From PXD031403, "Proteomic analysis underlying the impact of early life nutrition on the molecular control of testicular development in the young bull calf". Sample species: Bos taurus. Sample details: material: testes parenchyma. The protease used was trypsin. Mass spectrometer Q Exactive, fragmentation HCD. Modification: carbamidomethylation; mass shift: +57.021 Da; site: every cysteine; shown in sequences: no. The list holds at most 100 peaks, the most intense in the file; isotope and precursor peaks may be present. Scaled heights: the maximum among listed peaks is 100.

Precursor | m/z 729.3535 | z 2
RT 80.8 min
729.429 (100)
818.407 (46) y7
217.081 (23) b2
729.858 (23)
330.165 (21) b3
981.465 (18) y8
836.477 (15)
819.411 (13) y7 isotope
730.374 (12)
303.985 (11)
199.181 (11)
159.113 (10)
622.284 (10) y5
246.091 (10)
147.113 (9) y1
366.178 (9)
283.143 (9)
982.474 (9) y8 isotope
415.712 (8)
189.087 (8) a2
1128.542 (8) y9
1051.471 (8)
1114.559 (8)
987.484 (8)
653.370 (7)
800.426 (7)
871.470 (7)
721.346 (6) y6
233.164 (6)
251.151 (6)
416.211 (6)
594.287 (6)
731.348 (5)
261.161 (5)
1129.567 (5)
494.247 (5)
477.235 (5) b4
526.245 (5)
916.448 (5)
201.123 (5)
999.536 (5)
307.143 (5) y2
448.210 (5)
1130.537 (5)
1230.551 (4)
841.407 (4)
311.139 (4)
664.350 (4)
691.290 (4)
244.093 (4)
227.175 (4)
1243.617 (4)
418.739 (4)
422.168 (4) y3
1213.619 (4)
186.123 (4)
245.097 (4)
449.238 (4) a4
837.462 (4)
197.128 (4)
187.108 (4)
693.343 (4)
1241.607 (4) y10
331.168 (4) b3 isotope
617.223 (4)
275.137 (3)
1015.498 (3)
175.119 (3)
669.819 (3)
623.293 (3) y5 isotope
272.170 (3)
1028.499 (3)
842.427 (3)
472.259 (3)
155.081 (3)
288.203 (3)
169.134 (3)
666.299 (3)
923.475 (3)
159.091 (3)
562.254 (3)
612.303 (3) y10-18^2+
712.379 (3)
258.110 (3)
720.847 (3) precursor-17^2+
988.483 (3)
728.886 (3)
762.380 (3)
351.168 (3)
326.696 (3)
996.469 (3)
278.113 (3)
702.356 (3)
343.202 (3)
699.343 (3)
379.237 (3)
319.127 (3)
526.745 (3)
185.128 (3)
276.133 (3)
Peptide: SELFYPVSLDCK
Confidence: 99%
Close rivals: none
Chemical formula: C66H100N14O21S; Calculated mass: 1456.6908 Da; Bond coverage: 9 of 11; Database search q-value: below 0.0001; Protein: DNA-directed RNA polymerase II subunit GRINL1A (POLR2M, Q17QE3); Residues: 72-83; Order taken from the database: S1-E2, S8-L9